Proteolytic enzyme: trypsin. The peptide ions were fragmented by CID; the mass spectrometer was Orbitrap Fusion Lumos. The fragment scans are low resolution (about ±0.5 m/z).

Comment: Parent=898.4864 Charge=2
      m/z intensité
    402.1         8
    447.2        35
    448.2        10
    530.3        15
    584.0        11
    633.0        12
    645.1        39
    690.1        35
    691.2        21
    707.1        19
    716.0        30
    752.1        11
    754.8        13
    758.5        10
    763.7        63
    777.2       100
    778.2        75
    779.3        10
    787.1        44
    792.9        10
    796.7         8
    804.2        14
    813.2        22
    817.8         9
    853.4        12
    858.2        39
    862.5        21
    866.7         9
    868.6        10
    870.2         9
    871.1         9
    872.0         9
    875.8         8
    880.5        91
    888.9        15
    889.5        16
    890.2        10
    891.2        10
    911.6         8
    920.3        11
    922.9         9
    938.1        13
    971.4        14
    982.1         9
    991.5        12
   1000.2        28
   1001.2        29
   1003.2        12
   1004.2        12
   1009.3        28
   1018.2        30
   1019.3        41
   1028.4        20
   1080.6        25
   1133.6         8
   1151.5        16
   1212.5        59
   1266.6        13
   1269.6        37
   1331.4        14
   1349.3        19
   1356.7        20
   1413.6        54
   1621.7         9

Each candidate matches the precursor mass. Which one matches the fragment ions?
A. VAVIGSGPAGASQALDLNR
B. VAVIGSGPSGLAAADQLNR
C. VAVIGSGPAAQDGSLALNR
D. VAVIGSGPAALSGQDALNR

Answer B: VAVIGSGPSGLAAADQLNR.

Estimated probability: 0.99
Peak labels: 402.1 is y3; 530.3 is y4; 645.1 is y5; 716.0 is y6; 787.1 is y7; 858.2 is y8; 971.4 is y9; 1028.4 is y10; 1212.5 is y12; 1269.6 is y13; 1356.7 is y14; 1413.6 is y15; 707.1 is y15^2+; 763.7 is y16^2+; 813.2 is y17^2+; 584.0 is b7; 1009.3 is b12; 1151.5 is b14; 1266.6 is b15; 1621.7 is b18; 920.3 is b11-H2O; 991.5 is b12-H2O; 1133.6 is b14-H2O; 889.5 is p-H2O^2+